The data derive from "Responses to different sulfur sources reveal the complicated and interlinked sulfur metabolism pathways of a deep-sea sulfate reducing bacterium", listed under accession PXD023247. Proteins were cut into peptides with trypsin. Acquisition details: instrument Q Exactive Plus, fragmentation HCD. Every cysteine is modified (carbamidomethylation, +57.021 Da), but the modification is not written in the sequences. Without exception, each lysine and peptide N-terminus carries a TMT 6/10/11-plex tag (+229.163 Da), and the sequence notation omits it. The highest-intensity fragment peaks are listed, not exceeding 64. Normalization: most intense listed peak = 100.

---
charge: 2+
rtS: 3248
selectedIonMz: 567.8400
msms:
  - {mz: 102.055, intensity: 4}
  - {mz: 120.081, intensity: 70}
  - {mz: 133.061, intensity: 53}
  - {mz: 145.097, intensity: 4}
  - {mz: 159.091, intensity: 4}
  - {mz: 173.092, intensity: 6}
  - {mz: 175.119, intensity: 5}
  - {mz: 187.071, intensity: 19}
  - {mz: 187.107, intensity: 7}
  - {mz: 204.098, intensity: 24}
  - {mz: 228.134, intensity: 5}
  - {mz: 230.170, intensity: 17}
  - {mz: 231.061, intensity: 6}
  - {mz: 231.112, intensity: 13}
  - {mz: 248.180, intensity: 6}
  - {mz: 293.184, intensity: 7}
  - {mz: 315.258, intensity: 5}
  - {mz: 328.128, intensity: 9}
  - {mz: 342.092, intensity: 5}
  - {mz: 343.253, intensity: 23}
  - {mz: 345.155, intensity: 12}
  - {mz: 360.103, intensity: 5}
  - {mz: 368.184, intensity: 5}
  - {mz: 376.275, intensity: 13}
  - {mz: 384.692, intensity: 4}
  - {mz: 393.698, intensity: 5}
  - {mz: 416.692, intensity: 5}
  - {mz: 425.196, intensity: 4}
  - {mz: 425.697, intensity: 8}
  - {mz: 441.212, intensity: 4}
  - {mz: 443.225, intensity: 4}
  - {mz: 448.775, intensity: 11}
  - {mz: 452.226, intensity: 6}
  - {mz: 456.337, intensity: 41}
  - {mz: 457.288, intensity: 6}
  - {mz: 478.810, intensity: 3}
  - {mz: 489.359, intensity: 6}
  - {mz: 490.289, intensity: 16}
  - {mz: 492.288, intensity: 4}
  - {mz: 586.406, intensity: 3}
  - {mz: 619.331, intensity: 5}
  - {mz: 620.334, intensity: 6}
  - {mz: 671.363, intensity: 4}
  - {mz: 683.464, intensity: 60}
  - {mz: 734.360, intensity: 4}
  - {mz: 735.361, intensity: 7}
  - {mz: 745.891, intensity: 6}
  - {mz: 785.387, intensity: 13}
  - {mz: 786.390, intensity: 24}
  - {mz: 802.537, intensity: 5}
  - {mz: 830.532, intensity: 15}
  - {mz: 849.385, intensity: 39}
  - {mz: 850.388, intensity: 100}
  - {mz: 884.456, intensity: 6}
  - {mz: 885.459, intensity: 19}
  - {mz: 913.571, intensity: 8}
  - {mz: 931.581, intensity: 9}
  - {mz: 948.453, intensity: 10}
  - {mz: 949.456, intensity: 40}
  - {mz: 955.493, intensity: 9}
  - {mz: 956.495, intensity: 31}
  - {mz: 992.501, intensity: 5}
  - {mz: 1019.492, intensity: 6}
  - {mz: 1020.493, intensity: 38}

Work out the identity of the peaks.
133.061 -> y_1+ +N, 204.098 -> y_2+ +A, 343.253 -> b_1+ +L, 456.337 -> b_2+ +L, 683.464 -> b_4+ +IN, 830.532 -> b_5+ +F, 931.581 -> b_6+ +T, 187.071 -> y_2-NH3+, 913.571 -> b_6-H2O+, 315.258 -> a_1+, 802.537 -> a_5+, 120.081 -> imm(F), 230.170 -> tag ion

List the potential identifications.
LLINFTAN - firm

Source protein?
EAL domain-containing protein (E8L03_15820, A0ABX6NI41), residues 69 to 76 (other genes whose proteins hold it: 1).

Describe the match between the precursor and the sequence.
Calc. m/z 567.8397, error +0.6 ppm.

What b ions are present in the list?
b1, b2, b4, b5 and b6.

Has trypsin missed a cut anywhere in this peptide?
None were missed.